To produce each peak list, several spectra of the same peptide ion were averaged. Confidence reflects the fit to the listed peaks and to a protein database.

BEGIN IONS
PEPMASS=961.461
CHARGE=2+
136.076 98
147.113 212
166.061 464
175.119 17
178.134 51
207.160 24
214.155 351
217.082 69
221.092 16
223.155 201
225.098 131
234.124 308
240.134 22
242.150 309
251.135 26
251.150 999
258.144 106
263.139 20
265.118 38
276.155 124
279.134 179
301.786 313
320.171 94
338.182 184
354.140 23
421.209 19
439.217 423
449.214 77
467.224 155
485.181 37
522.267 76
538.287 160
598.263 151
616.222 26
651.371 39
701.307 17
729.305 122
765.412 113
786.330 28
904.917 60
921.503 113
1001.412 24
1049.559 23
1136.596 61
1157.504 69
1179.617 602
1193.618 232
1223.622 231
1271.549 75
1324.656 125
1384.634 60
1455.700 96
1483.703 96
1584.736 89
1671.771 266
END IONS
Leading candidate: IHSEMMGSQGVNLVYEK (prob. 99%)
PTMs: none
Elemental formula: C82H132N22O27S2
Intensity explained: 62%
Protein match: HTH-type transcriptional regulator EbgR (ebgR, P06846)
Residues: 287-303
Stretches of unproven order: G10-V11
What each peak is: 136.076 is immonium Y, 147.113 is y1, 217.082 is internal-SE, 223.155 is a2, 225.098 is internal-HS, 251.150 is b2, 258.144 is y2-H2O, 263.139 is internal-VY, 276.155 is y2, 320.171 is b3-H2O, 338.182 is b3, 354.140 is internal-HSE, 421.209 is y3-H2O, 439.217 is y3, 449.214 is b4-H2O, 467.224 is b4, 485.181 is internal-HSEM, 538.287 is y4, 598.263 is b5, 651.371 is y5, 701.307 is a6, 729.305 is b6, 765.412 is y6, 786.330 is b7, 904.917 is y16++, 921.503 is y8, 1001.412 is b9, 1049.559 is y9, 1136.596 is y10, 1157.504 is b11, 1193.618 is y11, 1271.549 is b12, 1324.656 is y12, 1384.634 is b13, 1455.700 is y13, 1483.703 is b14, 1584.736 is y14, 1671.771 is y15

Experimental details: Sample source (organism): Escherichia coli. These are HCD spectra.